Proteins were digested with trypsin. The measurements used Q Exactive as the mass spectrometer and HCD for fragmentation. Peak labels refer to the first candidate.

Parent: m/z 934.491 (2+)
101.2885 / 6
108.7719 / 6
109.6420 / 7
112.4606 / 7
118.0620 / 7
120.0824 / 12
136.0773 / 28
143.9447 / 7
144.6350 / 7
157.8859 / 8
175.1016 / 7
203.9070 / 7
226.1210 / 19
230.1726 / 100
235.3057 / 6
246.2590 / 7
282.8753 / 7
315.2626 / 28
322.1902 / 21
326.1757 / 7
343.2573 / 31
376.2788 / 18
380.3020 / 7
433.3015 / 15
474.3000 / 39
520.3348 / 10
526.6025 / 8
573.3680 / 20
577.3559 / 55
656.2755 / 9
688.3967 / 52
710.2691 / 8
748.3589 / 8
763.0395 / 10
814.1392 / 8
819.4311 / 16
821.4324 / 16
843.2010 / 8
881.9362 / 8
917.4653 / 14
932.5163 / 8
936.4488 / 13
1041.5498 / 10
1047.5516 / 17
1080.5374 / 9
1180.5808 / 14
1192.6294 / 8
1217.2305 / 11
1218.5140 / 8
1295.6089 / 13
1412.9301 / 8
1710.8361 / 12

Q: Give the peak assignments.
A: 376.28 (y1); 433.30 (y2); 520.33 (y3); 577.36 (y4); 821.43 (y6); 936.45 (y7); 1180.58 (y9); 1295.61 (y10); 343.26 (b1); 474.30 (b2); 573.37 (b3); 688.40 (b4); 819.43 (b5); 932.52 (b6); 1047.55 (b7); 315.26 (a1); 230.17 (cleaved tag)

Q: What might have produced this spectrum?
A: [TMT6plex]-IMVDMLDEDGSGK[TMT6plex]
Reliability: confident, 99%

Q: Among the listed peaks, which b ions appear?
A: b1, b2, b3, b4, b5, b6 and b7.

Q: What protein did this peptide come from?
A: Calpain-2 catalytic subunit (Capn2, O08529, Mus musculus), residues 579 to 591.

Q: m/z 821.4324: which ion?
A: m/z 821.4324 corresponds to y6, i.e. the last 6 residues (EDGSGK), charge 1+.

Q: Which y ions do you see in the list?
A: y1, y2, y3, y4, y6, y7, y9 and y10.